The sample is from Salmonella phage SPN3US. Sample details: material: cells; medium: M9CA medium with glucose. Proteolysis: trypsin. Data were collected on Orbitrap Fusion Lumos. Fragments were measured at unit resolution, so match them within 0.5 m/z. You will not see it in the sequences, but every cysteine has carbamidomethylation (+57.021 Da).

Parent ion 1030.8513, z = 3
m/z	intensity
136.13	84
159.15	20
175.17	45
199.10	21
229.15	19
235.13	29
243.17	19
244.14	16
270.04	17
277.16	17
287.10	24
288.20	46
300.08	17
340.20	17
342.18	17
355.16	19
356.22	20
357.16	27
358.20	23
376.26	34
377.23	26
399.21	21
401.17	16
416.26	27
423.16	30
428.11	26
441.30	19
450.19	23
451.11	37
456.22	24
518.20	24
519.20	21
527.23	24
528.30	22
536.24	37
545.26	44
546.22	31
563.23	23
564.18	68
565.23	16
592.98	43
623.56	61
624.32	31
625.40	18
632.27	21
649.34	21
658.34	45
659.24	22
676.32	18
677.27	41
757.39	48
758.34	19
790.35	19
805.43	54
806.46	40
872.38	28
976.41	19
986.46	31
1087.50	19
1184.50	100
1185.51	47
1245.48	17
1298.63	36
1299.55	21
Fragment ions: [(1184.50, "y10"), (136.13, "Y immonium"), (564.18, "b5"), (757.39, "y6"), (1185.51, "y10 M+1"), (288.20, "y2"), (175.17, "y1"), (658.34, "y5"), (545.26, "y4"), (592.98, "y10++"), (677.27, "b6"), (536.24, "a5"), (451.11, "b4"), (1298.63, "y11"), (986.46, "y8"), (872.38, "y7"), (416.26, "y3"), (527.23, "y4-H2O"), (1299.55, "y11 M+1"), (399.21, "y3-NH3"), (1087.50, "y9"), (758.34, "y6 M+1"), (976.41, "b9"), (790.35, "b7"), (270.04, "b3-H2O"), (565.23, "b5 M+1")]
Plausible peptides: {"N(deam)GDYLILDAVNNQVYVNPTNDVIEQLR": "about even"}
Neutral mass: 3089.532 Da